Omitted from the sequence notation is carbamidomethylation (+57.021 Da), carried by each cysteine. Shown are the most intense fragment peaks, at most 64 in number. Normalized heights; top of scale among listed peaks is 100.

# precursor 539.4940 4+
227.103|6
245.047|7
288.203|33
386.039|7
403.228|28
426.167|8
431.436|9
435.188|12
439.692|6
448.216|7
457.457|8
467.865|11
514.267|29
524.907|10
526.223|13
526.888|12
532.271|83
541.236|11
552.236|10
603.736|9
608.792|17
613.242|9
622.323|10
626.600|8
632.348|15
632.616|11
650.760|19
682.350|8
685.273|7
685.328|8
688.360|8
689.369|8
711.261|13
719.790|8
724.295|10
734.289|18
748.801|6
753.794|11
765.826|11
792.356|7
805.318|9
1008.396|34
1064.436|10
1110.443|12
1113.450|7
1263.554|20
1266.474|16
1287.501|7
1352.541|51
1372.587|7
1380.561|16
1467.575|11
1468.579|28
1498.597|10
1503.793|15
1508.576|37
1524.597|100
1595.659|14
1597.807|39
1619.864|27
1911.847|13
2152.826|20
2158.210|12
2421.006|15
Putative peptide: DQQEAALVDMVNDGVEDLR + a potassium ion in place of a proton (+37.956 Da) (site open)
Confidence: high
Close rivals: none in contention
Protein: Glutathione S-transferase P (GSTP1, P09211); Position in protein: 83-101; Organism: Homo sapiens; Measured neutral mass: 2153.947 Da
Assignments:
y2 288.203
y3 403.228
y4 532.271
y11++ 650.760
y6 688.360
y14++ 792.356
b9 1008.396
b12 1352.541
b13 1467.575
b14 1524.597
y17 1911.847

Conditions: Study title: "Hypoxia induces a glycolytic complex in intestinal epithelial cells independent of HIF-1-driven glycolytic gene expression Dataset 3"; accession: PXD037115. Sample from Homo sapiens. The sample: strain: Caco-2; material: cells. Protease for the digest: trypsin. Mass spectrometer used: Q Exactive. Fragment m/z values are singly charged equivalents where a charge could be assigned, and as recorded otherwise.